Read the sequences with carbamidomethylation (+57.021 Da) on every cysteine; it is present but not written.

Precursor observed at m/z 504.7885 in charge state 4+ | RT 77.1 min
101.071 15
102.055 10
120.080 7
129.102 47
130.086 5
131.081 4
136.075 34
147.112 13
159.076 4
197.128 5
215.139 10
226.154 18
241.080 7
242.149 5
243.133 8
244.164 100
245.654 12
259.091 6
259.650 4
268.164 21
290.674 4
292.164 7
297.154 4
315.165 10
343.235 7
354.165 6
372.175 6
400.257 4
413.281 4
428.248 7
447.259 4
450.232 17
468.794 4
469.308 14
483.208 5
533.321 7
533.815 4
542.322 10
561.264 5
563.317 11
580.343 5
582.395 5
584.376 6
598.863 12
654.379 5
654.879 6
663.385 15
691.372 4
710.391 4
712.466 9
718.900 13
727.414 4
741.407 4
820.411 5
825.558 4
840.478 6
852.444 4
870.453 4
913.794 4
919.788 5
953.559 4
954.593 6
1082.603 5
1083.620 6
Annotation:
- 101.071: imm. Q
- 102.055: imm. E
- 129.102: y1-H2O+
- 130.086: y1-NH3+
- 131.081: int SA-CO
- 136.075: imm. Y
- 147.112: y1+
- 159.076: int SA
- 197.128: int VP
- 215.139: int EL-CO
- 226.154: y2-H2O+
- 241.080: int EE-H2O
- 242.149: int LQ
- 243.133: int EL
- 244.164: y2+
- 259.091: int EE
- 292.164: b2+
- 343.235: y3+
- 354.165: int ELE-H2O
- 372.175: int ELE
- 400.257: int KSAL
- 413.281: y7++
- 450.232: b4+
- 468.794: y8-H2O++
- 469.308: int KQIV
- 533.321: y9-H2O++
- 533.815: y9-NH3++
- 542.322: y9++
- 563.317: b5+
- 584.376: y5+
- 598.863: y10++
- 654.379: y11-H2O++
- 654.879: y11-NH3++
- 663.385: y11++
- 691.372: b6+
- 712.466: y6+
- 718.900: y12-NH3++
- 727.414: y12++
- 820.411: b7+
- 825.558: y7+
- 954.593: y8+
Proposed sequence: YKSALQELEELKQIVPK
Estimated confidence: very strong
Modified residues: none
Elemental formula: C92H154N22O28
Bond coverage: 13 of 16
Order taken from the database: Y1-K2, S3-A4, Q13-I14

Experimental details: The material is from Homo sapiens. Recorded for this sample: extract: whole proteome; method: triplex SILAC (light/medium/heavy), basic reversed-phase fractionation, Q Exactive; silac mix: light lenalidomide 1 uM, medium lenalidomide 10 uM, heavy DMSO; fraction: 17. enzyme=trypsin. The peptide ions were fragmented by HCD.